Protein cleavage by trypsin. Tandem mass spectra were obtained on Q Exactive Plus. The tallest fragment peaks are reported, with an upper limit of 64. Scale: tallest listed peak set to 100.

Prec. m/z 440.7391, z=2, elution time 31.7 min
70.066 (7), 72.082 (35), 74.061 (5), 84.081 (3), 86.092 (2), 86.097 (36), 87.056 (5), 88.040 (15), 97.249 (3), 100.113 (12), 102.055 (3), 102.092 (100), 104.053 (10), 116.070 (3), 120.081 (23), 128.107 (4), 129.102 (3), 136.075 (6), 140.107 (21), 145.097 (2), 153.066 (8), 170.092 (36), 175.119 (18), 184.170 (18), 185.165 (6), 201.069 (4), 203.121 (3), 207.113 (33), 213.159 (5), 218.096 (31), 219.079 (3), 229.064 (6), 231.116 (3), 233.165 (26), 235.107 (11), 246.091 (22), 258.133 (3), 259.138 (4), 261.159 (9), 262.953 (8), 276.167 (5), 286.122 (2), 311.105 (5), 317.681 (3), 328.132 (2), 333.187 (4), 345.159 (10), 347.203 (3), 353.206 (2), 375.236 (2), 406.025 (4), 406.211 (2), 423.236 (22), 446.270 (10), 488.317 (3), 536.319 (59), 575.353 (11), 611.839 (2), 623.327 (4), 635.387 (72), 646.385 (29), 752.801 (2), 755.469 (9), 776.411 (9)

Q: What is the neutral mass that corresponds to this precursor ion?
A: 879.464 Da; that is (m/z − 1.00728) times 2.

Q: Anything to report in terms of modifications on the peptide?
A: No modification to report.

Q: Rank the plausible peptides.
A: NMVLFTR (very strong, 98%)

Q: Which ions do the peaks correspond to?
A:
635.387,y5+
536.319,y4+
86.097,imm L/I
72.082,imm V
218.096,a2+
233.165,LF-CO internal
120.081,imm F
423.236,y3+
246.091,b2+
175.119,y1+
104.053,imm M
345.159,b3+
261.159,LF internal
229.064,b2-NH3+
185.165,VL-CO internal
87.056,a1+
213.159,VL internal
74.061,imm T
276.167,y2+
259.138,y2-NH3+
203.121,MV-CO internal
231.116,MV internal
328.132,b3-NH3+
406.211,y3-NH3+

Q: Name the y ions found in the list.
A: y1, y2, y3, y4 and y5.